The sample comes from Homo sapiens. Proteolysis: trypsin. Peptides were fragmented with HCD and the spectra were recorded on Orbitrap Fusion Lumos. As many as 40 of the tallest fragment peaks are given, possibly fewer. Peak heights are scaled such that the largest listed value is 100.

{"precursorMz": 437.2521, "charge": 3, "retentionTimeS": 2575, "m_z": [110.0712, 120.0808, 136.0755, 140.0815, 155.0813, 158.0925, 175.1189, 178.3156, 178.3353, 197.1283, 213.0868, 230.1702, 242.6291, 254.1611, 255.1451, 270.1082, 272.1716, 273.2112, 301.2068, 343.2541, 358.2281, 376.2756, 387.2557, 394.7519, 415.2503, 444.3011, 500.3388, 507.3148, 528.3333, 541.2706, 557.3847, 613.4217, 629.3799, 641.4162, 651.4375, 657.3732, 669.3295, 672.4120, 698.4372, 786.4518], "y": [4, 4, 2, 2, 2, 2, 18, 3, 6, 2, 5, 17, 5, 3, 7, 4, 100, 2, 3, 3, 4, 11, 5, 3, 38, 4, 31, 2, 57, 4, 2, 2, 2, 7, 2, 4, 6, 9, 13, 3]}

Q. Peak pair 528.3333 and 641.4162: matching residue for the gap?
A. The peaks are 113.0829 apart, matching leucine or isoleucine (L/I) with residue mass 113.0841.

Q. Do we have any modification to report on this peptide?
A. Yes, it has a TMT 6/10/11-plex tag on the N-terminus.

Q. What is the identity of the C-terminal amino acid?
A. Arginine, R.

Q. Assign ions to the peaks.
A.
175.1189: y1+
272.1716: y2+
242.6291: y4++
541.2706: y5+
669.3295: y7+
301.2068: b1+
358.2281: b2+
415.2503: b3+
528.3333: b4+
641.4162: b5+
698.4372: b6+
158.0925: y1-NH3+
254.1611: y2-H2O+
255.1451: y2-NH3+
273.2112: a1+
387.2557: a3+
500.3388: a4+
613.4217: a5+
155.0813: int. GP
213.0868: int. PD
270.1082: int. GPD
230.1702: tag ion

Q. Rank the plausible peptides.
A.
- (+229.16)-AGGLLGAGPDPR (very high, 99%)

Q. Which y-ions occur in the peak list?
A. y1, y2, y4, y5 and y7.

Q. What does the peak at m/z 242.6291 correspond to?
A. What appears at m/z 242.6291 is y4++, namely the last 4 residues (PDPR), charge 2+.